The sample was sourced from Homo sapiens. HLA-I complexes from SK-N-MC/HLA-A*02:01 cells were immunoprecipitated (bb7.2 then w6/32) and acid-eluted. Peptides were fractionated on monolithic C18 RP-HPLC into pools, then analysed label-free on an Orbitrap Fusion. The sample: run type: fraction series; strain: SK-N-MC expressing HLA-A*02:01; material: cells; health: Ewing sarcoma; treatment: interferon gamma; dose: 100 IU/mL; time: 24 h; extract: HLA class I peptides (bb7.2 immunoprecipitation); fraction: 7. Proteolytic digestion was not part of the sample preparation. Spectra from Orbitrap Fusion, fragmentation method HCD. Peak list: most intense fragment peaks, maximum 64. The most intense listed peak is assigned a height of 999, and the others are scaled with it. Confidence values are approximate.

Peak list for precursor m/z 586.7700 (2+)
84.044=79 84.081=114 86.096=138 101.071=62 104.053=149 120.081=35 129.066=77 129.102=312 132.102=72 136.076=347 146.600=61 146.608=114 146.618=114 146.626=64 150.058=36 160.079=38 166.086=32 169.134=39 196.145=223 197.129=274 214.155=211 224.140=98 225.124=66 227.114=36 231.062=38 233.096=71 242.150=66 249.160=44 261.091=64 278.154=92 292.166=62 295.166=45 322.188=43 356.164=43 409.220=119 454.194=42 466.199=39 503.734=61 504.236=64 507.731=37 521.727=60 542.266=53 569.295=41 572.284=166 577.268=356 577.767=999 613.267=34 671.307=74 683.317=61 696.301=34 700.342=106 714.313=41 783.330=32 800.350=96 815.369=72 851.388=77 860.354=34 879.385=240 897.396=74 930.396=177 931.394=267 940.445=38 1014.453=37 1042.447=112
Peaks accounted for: 84.044 Imm-E-H2O | 84.081 Imm-K-NH3 | 86.096 Imm-L/I | 101.071 a1 | 104.053 Imm-M | 136.076 Imm-Y | 150.058 y1 | 214.155 a2 | 224.140 b2-H2O | 225.124 b2-NH3 | 233.096 internal-ME-CO | 242.150 b2 | 261.091 internal-ME | 278.154 y2 | 292.166 internal-YK | 356.164 b3-NH3 | 466.199 y7++ | 503.734 b8-NH3++ | 504.236 b8-NH3++ iso1 | 542.266 y4 | 577.767 prec-H2O++ | 613.267 b5-H2O | 671.307 y5 | 714.313 b6-H2O | 783.330 y6-NH3 | 800.350 y6 | 931.394 y7
Candidate: QIMEETYKM (very high, 99%)
Molecular formula: C50H81N11O17S2
Error: +0.1 ppm
Order not shown by the fragments: Q1-I2, T6-Y7
Looks chimeric with: QLDDQYSRF, 2+, precursor 586.27. Ions: 166.086 y1 | 322.188 y2 | 409.220 y3 | 572.284 y4 | 700.342 y5 | 815.369 y6 | 930.396 y7